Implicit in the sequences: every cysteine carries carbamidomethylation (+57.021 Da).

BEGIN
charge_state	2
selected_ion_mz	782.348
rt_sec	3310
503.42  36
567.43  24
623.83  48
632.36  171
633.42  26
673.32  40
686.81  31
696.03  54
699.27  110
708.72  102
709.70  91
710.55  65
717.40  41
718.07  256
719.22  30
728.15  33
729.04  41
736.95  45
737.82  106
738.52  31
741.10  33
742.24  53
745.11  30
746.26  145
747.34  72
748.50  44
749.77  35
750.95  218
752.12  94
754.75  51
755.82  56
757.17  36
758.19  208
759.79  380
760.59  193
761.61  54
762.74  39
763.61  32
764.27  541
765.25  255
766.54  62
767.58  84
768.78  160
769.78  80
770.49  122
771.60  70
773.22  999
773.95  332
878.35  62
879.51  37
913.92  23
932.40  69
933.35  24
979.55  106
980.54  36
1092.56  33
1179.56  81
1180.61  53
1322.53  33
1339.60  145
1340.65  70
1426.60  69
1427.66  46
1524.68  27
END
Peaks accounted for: y4 503.42, y5 +E 632.36, y7 +MD 878.35, y8 +T 979.55, y9 +L 1092.56, y10 +S 1179.56, y11 +C 1339.60, y12 +S 1426.60, b8 932.40, y11-NH3 1322.53, p-H2O++ 773.22, y5 13C 633.42, y7 13C 879.51, b8 13C 933.35, y8 13C 980.54, y10 13C 1180.61, y11 13C 1340.65, y12 13C 1427.66
Rank 1: HSCSLTMDEQLSR
Confidence in the match: near certain, 99%
Modifications: only the fixed ones
Chemical formula: C61H102N20O24S2
Calculated mass: 1562.6817 Da
Matched intensity: 31%
Precursor neutral mass: 1562.681 Da

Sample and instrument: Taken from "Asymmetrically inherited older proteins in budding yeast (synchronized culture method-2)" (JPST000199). The biological source of the sample is Saccharomyces cerevisiae. Recorded for this sample: run type: fraction series; material: daughter cells; time: one synchronized cell cycle from virgin G1 cells; fraction: 7. Cleaved with trypsin. Instrument = LTQ Orbitrap. Fragment masses are of low resolution, good to about 0.5 m/z.